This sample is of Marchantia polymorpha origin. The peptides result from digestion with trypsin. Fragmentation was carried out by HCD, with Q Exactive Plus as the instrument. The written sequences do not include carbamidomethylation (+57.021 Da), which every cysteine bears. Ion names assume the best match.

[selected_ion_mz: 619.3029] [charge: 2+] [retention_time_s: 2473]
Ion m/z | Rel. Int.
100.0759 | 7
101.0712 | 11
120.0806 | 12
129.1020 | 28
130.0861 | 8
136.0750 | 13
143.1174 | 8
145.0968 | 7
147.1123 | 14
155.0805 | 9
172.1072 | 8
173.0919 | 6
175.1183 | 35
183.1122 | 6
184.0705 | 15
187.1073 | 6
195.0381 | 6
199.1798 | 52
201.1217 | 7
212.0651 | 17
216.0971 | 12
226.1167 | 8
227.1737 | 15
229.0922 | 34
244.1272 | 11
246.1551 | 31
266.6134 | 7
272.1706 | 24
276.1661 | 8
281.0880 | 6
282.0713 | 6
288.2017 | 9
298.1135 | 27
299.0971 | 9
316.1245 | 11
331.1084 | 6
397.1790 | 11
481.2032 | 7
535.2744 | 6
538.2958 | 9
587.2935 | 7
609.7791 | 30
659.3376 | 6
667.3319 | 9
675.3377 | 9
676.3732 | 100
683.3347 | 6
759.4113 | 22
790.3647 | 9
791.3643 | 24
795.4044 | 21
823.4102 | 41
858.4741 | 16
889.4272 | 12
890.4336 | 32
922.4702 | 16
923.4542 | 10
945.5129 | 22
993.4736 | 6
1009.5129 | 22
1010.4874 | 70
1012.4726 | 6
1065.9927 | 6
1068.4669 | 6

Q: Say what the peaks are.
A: 101.0712 [immonium Q], 136.0750 [immonium Y], 175.1183 [y1], 212.0651 [b2-NH3], 229.0922 [b2], 288.2017 [y2], 298.1135 [b3-H2O], 299.0971 [b3-NH3], 316.1245 [b3], 397.1790 [b4-H2O], 676.3732 [y5], 759.4113 [y6-CH4SO], 823.4102 [y6], 858.4741 [y7-CH4SO], 922.4702 [y7], 945.5129 [y8-CH4SO], 1009.5129 [y8]

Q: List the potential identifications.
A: NNSVM[Oxidation]PQYLR 99%

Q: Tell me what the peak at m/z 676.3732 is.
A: m/z 676.3732, ion y5, the last 5 residues (PQYLR), charge 1+.